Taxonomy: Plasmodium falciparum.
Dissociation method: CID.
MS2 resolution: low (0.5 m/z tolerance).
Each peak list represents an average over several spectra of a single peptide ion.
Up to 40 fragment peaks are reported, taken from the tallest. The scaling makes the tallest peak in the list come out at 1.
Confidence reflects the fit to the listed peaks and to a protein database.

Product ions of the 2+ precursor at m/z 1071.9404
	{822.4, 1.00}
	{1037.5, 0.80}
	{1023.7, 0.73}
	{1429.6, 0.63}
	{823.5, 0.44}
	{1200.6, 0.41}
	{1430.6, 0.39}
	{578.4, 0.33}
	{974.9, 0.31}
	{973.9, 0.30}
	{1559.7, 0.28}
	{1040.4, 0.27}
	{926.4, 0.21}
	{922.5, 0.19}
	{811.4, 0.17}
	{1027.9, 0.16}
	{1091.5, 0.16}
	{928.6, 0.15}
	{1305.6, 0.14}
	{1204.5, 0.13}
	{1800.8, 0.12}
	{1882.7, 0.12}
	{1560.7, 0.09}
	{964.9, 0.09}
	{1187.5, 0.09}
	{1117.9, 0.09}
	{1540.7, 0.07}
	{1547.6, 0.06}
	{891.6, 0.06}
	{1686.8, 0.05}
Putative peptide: QVDNQEDDYDVDEYGNPK 90%
Mods: none; Calculated monoisotopic mass: 2141.8662 Da; Share of listed intensity explained: 46%; Cleavages seen: 5 of 17
Peak assignments: 578.4 = y5; 811.4 = b7-18; 822.4 = y7; 823.5 = y7 M+1; 926.4 = b8-18; 1204.5 = b10-18; 1429.6 = y12; 1430.6 = y12 M+1; 1540.7 = y13-18; 1547.6 = b13-18; 1686.8 = y14; 1800.8 = y15; 1882.7 = b16-17